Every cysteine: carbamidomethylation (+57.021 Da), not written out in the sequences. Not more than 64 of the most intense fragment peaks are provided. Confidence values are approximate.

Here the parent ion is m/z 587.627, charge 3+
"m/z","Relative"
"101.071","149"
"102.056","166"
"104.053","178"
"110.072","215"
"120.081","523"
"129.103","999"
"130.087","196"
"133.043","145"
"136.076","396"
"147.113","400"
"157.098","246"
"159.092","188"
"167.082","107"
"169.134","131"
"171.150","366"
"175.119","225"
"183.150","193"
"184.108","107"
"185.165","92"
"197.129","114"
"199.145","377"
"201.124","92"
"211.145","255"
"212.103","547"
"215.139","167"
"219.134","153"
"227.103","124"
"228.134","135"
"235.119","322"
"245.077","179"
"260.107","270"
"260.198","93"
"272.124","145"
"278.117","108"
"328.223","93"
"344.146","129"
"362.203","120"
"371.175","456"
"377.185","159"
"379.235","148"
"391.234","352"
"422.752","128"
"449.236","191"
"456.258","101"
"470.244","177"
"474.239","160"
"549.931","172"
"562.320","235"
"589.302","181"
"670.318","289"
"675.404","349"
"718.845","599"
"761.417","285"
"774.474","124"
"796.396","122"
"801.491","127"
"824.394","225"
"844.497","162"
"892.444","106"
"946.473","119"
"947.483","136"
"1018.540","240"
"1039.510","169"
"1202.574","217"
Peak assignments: 147.11 [y1]; 391.23 [y3]; 892.44 [y7]; 1039.51 [y8]; 1202.57 [y9]; 670.32 [y10²⁺]; 718.85 [y11²⁺]; 824.39 [y13²⁺]; 549.93 [y13³⁺]; 211.15 [b2]; 129.10 [y1-H2O]; 130.09 [y1-NH3]; 183.15 [a2]; 102.06 [imm E]; 110.07 [imm H]; 120.08 [imm F]; 136.08 [imm Y]
Best candidate: IPNPHYFEDKEPFK (99%)
Elemental formula: C84H117N19O23
Calculated monoisotopic mass: 1759.8570 Da
Bonds covered: 9 of 13
Protein match: Calnexin-like (LOC116292589, A0A6P8HHA9)
Neutral mass: 1759.859 Da
Peptide ends: one end was not made by the enzyme

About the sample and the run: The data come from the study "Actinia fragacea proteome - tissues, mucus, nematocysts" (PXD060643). The sample was prepared from Actinia fragacea. Conditions of this sample: extract: SDT buffer protein extract, trypsin digest. The proteins underwent trypsin digestion. Which instrument and fragmentation? Q Exactive HF and HCD.